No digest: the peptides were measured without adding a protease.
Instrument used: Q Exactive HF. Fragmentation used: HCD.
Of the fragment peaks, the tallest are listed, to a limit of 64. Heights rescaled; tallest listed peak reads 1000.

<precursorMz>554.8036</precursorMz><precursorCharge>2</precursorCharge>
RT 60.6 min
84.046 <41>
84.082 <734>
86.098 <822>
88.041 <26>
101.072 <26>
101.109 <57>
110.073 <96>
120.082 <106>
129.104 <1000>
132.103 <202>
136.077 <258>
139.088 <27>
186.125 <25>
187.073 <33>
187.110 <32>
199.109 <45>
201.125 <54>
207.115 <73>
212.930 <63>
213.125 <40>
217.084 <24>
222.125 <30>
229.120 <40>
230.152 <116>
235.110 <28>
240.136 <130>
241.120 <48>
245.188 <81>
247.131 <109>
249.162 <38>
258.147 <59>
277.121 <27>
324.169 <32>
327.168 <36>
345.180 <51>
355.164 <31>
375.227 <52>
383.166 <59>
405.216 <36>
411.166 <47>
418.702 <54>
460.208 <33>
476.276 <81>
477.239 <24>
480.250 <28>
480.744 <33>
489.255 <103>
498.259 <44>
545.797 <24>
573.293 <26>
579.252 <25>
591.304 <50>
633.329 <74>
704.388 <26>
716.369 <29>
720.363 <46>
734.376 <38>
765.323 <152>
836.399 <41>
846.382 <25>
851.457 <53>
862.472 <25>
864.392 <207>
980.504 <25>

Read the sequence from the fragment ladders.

The precursor sits at m/z 554.8036 with charge 2+, so the neutral mass is 1107.593 Da.

Take water plus a proton (19.018) as the start and read the y series from the C-terminus:
y1 132.103: +113.085 = L/I
y2 247.131: +115.028 = D
y3 375.227: +128.096 = K
y4 476.276: +101.049 = T
y5 591.304: +115.028 = D
y6 704.388: +113.084 = L/I
y7 851.457: +147.069 = F
y8 980.504: +129.047 = E
From the last y ion to the intact peptide (MH+): 128.10 = K

b series, read from the N-terminus, starting from a proton (1.007):
b2 258.147: +257.140 = maybe E + K, or R + T; order not shown
b3 405.216: +147.069 = F
b5 633.329: +228.113 = maybe D + L/I, or E + V, or M + P; order not shown
b6 734.376: +101.047 = T
b7 862.472: +128.096 = K
Gap from the last b ion to MH+ - H2O: 228.12 = maybe D + L/I, or E + V; order not shown

The spectrum is assigned to KEFLDTKDL, calculated mass 1107.581 Da. The ladders do not distinguish L from I.

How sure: very strong
Assignments: 132.103 = y1, 247.131 = y2, 375.227 = y3, 476.276 = y4, 591.304 = y5, 704.388 = y6, 851.457 = y7, 980.504 = y8, 258.147 = b2, 405.216 = b3, 633.329 = b5, 734.376 = b6, 862.472 = b7, 489.255 = b8²⁺, 229.120 = y2-H2O, 573.293 = y5-H2O, 240.136 = b2-H2O, 241.120 = b2-NH3, 716.369 = b6-H2O, 480.250 = b8-H2O²⁺, 480.744 = b8-NH3²⁺, 101.109 = a1, 230.152 = a2, 545.797 = precursor-H2O²⁺, 327.168 = DTK-H2O internal, 345.180 = DTK internal, 460.208 = DTKD internal, 477.239 = FLDT internal, 84.046 = E-H2O immonium, 84.082 = K-NH3 immonium, 86.098 = L/I immonium, 88.041 = D immonium, 120.082 = F immonium